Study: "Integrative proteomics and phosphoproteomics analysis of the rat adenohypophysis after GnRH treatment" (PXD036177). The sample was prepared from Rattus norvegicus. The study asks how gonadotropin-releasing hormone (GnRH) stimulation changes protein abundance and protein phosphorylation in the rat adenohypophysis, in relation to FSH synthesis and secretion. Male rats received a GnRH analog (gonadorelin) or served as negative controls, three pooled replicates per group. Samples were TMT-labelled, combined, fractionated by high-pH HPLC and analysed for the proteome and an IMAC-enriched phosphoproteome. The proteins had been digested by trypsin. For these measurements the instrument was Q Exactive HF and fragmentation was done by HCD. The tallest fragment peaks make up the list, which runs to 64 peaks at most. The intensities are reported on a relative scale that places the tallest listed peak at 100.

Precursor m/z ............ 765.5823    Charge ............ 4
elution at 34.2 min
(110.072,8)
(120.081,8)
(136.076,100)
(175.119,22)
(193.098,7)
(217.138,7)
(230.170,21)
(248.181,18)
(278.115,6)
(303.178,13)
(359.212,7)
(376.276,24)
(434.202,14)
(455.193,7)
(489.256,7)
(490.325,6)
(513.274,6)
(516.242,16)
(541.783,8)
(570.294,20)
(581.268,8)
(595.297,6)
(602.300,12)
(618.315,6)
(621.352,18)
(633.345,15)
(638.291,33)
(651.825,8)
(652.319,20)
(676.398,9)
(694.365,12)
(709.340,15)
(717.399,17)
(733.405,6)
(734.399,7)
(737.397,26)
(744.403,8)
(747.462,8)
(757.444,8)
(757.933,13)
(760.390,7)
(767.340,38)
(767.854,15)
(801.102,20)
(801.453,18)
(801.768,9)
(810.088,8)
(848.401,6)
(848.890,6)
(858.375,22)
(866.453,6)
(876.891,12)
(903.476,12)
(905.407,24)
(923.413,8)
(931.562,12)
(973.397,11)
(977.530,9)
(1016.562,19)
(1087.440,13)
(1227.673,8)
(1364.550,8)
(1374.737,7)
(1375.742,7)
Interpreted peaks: y1 at 175.119, y4 at 434.202, y5 at 581.268, y6 at 638.291, y8 at 858.375, y9 at 973.397, y10 at 1087.440, y13 at 1364.550, b8(2+) at 513.274, b9(2+) at 541.783, b10(2+) at 570.294, b11(2+) at 651.825, b12(2+) at 709.340, b15(2+) at 876.891, b16(2+) at 905.407, int YGG at 278.115, imm F at 120.081, imm Y at 136.076, tag ion at 230.170
Possible identities:
#1 (tmt)-R(me)GAYGGGYGGYDDYGGYNDGYGFGSDR (80%)
#2 none of these (20%)
Precursor neutral mass: 3058.300 Da